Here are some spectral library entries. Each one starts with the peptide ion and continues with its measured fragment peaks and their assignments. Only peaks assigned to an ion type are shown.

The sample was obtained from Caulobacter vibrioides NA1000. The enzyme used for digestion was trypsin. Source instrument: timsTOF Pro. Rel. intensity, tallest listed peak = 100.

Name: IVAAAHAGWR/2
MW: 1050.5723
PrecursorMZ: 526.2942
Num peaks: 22
213.161 5 b(2)+
284.195 4 b(3)+
349.179 5 y(6)++
361.198 3 y(2)+
418.219 9 y(3)+
420.216 23 y(8)++
426.269 2 b(5)+
489.254 17 y(4)+
535.330 5 a(6)+
563.337 3 b(6)+
606.375 2 a(7)+
609.289 4 y(5)-NH3+
626.313 41 y(5)+
634.360 2 b(7)+
680.320 2 y(6)-NH3+
697.352 26 y(6)+
751.367 4 y(7)-NH3+
768.391 28 y(7)+
822.399 4 y(8)-NH3+
839.426 100 y(8)+
938.491 35 y(9)+
1051.583 22 p+
Probability correct: 99%

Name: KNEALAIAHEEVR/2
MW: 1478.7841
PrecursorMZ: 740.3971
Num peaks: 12
532.268 5 y(4)+
556.304 8 b(5)+
619.341 2 y(11)++
669.333 4 y(5)+
731.386 11 p-H2O++
853.449 9 y(7)+
924.493 6 y(8)+
1037.582 2 y(9)+
1038.581 3 y(9)+ M+1
1077.568 2 b(10)+
1108.609 3 y(10)+
1479.792 100 p+
Probability correct: 99%